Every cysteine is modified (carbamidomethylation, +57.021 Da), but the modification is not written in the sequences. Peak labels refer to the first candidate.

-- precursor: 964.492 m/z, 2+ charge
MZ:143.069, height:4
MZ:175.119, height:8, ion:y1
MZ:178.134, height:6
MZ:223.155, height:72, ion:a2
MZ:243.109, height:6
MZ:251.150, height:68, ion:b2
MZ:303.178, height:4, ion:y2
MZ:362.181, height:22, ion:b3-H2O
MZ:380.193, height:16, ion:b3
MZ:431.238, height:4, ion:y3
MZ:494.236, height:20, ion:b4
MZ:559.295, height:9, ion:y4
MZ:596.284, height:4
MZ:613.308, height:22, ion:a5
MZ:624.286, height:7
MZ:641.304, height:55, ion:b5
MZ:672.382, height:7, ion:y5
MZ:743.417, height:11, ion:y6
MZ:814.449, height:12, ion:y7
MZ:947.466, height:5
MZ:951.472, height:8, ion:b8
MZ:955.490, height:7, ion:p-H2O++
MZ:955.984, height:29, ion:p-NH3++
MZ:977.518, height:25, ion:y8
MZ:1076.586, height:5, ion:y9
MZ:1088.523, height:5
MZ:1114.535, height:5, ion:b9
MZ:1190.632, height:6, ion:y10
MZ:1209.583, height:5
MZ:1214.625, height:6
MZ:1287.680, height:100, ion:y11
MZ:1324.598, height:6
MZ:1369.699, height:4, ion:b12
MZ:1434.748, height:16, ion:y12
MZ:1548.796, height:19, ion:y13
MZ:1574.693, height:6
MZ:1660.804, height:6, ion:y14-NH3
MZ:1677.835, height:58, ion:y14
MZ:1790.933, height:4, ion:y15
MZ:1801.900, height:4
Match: HIENFPNVYAALQQQR
Confidence: 0.99
Matched intensity: 91% | Protein match: Nucleosome assembly protein 1-like 1 (PSYICH_LOCUS3152, A0A9P0G8K8) | Measured neutral mass: 1926.969 Da
Probably co-isolated: ANGLSYDGAESLQNTFDK, 2+, precursor 965.45. Ions: b3 243.109, y11 1209.583, y12 1324.598, y14 1574.693

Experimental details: Derived from Psylliodes chrysocephalus. The sample: material: whole body, adult females (pool of 4). Digestion of the proteins employed trypsin. Instrument: Q Exactive (fragmentation by HCD).